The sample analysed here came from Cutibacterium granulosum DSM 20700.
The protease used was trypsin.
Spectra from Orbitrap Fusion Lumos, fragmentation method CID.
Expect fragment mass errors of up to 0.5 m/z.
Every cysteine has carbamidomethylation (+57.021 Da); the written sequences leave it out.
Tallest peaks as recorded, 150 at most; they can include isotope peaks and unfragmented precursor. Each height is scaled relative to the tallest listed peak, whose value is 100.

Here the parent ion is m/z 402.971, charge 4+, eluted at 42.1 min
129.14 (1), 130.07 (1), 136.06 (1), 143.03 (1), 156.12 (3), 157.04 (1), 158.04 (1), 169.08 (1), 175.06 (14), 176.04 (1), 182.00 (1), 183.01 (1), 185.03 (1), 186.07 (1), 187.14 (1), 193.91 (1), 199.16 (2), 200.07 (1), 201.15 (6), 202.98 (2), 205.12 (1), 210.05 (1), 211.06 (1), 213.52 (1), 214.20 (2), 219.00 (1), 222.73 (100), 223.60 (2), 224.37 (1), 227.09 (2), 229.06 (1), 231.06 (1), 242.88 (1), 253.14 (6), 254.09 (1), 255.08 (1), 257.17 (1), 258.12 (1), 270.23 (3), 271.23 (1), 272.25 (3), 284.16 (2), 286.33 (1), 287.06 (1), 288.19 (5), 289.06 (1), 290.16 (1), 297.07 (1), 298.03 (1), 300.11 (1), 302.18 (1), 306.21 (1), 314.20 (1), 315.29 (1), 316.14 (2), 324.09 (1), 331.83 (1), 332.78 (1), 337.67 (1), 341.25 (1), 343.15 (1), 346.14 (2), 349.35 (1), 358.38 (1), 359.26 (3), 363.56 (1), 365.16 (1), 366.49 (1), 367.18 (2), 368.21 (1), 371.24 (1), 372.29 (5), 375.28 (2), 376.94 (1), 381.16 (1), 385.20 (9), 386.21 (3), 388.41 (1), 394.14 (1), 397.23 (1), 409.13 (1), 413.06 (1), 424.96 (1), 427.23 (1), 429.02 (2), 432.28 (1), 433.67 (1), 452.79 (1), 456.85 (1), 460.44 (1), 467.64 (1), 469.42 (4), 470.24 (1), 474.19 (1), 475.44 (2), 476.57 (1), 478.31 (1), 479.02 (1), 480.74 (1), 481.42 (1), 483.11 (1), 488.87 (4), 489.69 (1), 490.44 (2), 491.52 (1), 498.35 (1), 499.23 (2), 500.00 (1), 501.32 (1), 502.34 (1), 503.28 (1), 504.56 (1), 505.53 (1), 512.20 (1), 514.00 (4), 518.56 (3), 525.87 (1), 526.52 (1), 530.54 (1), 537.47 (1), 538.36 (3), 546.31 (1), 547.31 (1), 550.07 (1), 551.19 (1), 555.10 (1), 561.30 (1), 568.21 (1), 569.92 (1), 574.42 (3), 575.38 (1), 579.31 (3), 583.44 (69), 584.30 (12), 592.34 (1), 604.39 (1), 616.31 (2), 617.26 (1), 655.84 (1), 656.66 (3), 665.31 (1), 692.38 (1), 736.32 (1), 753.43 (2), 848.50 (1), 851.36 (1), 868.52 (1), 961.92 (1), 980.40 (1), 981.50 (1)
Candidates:
1. GKEWDHILADLRR	secure
Cleavages seen: 5 of 12; Organism: Cutibacterium granulosum; Measured neutral mass: 1607.855 Da; Residues whose order the peaks leave open: G1-D5, L8-D10, L11-R12
Ion assignments: 222.73 is y3^2 | 583.44 is b10^2 | 175.06 is y1 | 372.29 is y6^2 | 574.42 is b10-H2O^2 | 616.31 is b5 | 753.43 is b6 | 617.26 is b5 isotope